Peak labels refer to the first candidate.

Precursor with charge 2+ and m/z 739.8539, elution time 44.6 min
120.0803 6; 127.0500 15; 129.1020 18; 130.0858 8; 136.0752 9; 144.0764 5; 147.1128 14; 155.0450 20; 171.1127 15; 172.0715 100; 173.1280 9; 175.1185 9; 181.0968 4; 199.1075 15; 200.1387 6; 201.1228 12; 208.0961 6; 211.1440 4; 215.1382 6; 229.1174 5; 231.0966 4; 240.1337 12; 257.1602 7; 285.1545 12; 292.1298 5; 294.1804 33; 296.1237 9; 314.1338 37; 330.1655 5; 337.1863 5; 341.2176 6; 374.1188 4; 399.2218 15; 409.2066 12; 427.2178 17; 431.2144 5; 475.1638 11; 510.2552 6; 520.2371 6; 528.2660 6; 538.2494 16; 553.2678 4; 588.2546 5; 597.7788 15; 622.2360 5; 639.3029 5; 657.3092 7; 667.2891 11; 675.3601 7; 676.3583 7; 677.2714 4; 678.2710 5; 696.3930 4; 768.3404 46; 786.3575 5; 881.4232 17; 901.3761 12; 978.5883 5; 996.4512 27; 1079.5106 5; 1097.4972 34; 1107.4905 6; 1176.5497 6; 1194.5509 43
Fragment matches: 147.1128 is y1 +K; 294.1804 is y2 +F; 409.2066 is y3 +D; 538.2494 is y4 +E; 667.2891 is y5 +E; 768.3404 is y6 +T; 881.4232 is y7 +I; 996.4512 is y8 +D; 1097.4972 is y9 +T; 1194.5509 is y10 +P; 597.7788 is y10++; 172.0715 is b2 +GN; 285.1545 is b3 +L; 129.1020 is y1-H2O; 130.0858 is y1-NH3; 520.2371 is y4-H2O; 1176.5497 is y10-H2O; 155.0450 is b2-NH3; 144.0764 is a2; 257.1602 is a3; 171.1127 is internal PT-CO; 181.0968 is internal PT-H2O; 199.1075 is internal PT; 201.1228 is internal DI-CO; 211.1440 is internal LP; 215.1382 is internal IT; 229.1174 is internal DI; 231.0966 is internal TE; 296.1237 is internal PTD-H2O; 314.1338 is internal PTD; 330.1655 is internal TDI; 374.1188 is internal EED; 427.2178 is internal LPTD; 431.2144 is internal TDIT; 475.1638 is internal TEED; 528.2660 is internal PTDIT; 657.3092 is internal PTDITE; 120.0803 is Imm-F
Peptide: GNLPTDITEEDFK (confidence 0.99)
Elemental formula: C64H99N15O25
Calculated monoisotopic mass: 1477.6937 Da
Share of listed intensity explained: 77%
Bonds covered: 11 of 12
Measured neutral mass: 1477.693 Da

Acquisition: Species: Homo sapiens. Spectra were acquired by HCD fragmentation.